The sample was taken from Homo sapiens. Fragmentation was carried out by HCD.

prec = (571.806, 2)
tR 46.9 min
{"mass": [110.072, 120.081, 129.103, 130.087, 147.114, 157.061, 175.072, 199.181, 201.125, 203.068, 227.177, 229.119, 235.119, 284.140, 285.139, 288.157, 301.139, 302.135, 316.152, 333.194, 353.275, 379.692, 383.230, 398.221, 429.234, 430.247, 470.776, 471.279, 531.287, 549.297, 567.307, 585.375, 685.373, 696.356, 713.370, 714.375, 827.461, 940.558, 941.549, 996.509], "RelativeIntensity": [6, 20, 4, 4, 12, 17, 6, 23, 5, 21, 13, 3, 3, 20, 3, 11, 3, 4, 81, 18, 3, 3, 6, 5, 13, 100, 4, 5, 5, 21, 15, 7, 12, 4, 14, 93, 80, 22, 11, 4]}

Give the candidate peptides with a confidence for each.
SDIIFHPWK - 0.99

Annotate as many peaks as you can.
H immonium 110.072, F immonium 120.081, y1-H2O 129.103, y1-NH3 130.087, y1 147.114, a2 175.072, II-CO internal 199.181, DI-CO internal 201.125, b2 203.068, II internal 227.177, DI internal 229.119, HP internal 235.119, PW internal 284.140, a3 288.157, b3 316.152, y2 333.194, IFH internal 398.221, b4 429.234, y3 430.247, y7^2 470.776, y4-H2O 549.297, y4 567.307, a6 685.373, b6 713.370, y5 714.375, y6 827.461, b8 996.509

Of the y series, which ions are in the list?
y1, y2, y3, y4, y5, y6 and y7.

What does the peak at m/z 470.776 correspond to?
At m/z 470.776 the ion is y7^2, which denotes the last 7 residues (IIFHPWK), charge 2+.

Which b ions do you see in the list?
b2, b3, b4, b6 and b8.

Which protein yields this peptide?
Protein Aster-B (GRAMD1B, Q3KR37), residues 409 to 417.